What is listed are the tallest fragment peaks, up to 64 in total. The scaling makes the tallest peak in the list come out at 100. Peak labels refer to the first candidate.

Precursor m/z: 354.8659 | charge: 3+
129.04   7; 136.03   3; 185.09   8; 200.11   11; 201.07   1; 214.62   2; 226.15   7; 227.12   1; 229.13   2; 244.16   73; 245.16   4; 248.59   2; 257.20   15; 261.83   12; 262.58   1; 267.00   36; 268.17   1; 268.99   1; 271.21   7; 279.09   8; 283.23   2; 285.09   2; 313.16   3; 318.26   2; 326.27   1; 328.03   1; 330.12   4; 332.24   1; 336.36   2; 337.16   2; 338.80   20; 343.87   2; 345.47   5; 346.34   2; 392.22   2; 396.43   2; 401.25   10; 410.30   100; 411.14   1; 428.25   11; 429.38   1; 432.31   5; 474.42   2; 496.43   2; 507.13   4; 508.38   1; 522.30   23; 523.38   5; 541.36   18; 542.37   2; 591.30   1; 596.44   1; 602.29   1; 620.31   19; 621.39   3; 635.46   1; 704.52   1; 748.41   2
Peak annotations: y2 (244.16); y4 (522.30); y4(2+) (261.83); y5(2+) (318.26); y7(2+) (432.31); y8(2+) (496.43); b2 (200.11); b3 (313.16); b4 (428.25); b4(2+) (214.62); b5 (541.36); b5(2+) (271.21); b7(2+) (410.30); y2-18 (226.15); b7-18(2+) (401.25); imm Y (136.03); b4 13C (429.38); b5 13C (542.37)
Match: AKIDLYDPK, 0.99
Calculated mass: 1061.5757 Da; Explained intensity: 62%; Backbone bonds with an ion: 6 of 8; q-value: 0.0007; Measured neutral mass: 1061.576 Da; Order taken from the database: Y6-D7, P8-K9

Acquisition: Digestion protease: trypsin. MS instrument: LTQ Orbitrap Velos | fragmentation: CID. MS2 resolution: low (0.5 m/z tolerance).